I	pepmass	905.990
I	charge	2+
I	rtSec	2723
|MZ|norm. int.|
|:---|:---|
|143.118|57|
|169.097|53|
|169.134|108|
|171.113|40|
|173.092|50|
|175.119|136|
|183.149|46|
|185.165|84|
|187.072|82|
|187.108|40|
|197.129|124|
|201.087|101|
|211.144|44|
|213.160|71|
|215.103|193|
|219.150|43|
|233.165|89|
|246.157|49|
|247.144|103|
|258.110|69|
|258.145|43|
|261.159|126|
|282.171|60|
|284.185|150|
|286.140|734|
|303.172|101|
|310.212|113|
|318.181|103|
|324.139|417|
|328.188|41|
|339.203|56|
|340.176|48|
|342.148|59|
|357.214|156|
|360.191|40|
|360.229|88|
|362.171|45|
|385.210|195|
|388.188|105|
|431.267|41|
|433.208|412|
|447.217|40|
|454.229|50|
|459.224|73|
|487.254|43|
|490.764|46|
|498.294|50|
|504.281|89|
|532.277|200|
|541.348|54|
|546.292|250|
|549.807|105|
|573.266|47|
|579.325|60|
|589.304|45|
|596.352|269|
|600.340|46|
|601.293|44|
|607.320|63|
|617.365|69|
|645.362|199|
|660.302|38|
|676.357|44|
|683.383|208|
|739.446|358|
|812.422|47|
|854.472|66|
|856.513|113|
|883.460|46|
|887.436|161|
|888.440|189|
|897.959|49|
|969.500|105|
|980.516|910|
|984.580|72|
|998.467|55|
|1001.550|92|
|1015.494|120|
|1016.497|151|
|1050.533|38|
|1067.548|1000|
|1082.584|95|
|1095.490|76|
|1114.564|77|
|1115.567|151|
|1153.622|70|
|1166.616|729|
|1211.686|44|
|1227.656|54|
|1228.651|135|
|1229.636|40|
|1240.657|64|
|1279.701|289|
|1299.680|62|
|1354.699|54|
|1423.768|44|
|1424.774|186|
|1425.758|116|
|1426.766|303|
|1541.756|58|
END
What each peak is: AV-CO internal at 143.12, PA internal at 169.10, PV-CO internal at 169.13, AV internal at 171.11, AE-CO internal at 173.09, y1 at 175.12, IV-CO internal at 185.17, DA internal at 187.07, a2 at 187.11, PV internal at 197.13, AE internal at 201.09, IV internal at 213.16, b2 at 215.10, VF-CO internal at 219.15, FI-CO internal at 233.17, VF internal at 247.14, a3 at 258.15, FI internal at 261.16, b3 at 286.14, AVF internal at 318.18, a4 at 357.21, VFI internal at 360.23, b4 at 385.21, AVFI internal at 431.27, DAVF internal at 433.21, y9²⁺ at 490.76, a5 at 504.28, b5 at 532.28, y5-NH3 at 579.33, y5 at 596.35, a6 at 617.37, b6 at 645.36, y6 at 683.38, y7 at 812.42, y8 at 883.46, y9 at 980.52, y10 at 1067.55, y11 at 1166.62, y12 at 1279.70, y13 at 1426.77
Best match: VDAVFIVSPAESPPVQR
Est. probability: 99%
Lower-ranked matches: none close
Elemental formula: C82H131N21O25
Calculated monoisotopic mass: 1809.9625 Da
Backbone bonds with an ion: 12 of 16
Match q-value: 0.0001
From protein: TRAP transporter solute receptor, TAXI family (MXAN_2274, Q1DA28)
Measured neutral mass: 1809.965 Da
Stretches of unproven order: V1-D2, P13-Q16

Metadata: The sample was prepared from Myxococcus xanthus DK 1622. Sample details: strain: DK1622 derivative. Digestion: trypsin. MS/MS acquired on Q Exactive.